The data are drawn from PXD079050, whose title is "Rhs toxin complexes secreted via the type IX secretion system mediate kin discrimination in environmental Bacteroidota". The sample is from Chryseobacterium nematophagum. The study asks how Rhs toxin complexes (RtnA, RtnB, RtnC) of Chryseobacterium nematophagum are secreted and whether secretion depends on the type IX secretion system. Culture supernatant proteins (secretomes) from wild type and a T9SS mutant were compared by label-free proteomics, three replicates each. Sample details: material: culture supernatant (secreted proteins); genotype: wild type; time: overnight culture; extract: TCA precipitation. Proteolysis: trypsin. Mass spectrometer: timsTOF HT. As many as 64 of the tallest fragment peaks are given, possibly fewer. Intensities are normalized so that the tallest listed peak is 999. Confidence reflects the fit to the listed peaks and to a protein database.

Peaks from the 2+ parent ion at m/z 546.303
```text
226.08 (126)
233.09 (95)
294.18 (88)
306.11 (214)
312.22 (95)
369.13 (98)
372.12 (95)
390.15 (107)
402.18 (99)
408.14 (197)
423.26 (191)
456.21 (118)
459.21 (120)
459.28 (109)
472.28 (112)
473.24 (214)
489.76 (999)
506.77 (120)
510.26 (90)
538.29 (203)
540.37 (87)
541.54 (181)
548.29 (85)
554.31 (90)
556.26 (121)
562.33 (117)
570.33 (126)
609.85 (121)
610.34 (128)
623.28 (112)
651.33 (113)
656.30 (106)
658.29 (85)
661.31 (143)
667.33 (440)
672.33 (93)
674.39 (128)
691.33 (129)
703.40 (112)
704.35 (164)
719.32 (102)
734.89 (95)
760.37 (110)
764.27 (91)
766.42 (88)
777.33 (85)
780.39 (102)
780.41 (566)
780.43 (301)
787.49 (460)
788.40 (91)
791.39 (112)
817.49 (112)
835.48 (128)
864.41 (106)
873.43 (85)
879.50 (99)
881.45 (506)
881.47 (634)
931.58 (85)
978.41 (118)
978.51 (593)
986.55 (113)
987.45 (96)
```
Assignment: LPTLEDYLK [99%]
PTMs: none; Chemical formula: C51H82N10O16; Bonds covered: 6 of 8; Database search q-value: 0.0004; Stretches of unproven order: Y7-K9
Ions assigned: 423.26 = y3, 538.29 = y4, 667.33 = y5, 780.41 = y6, 881.47 = y7, 978.51 = y8, 489.76 = y8 2+, 554.31 = b5, 294.18 = b3-H2O, 651.33 = b6-H2O, 459.21 = int(TLED), 556.26 = int(PTLED), 719.32 = int(PTLEDY)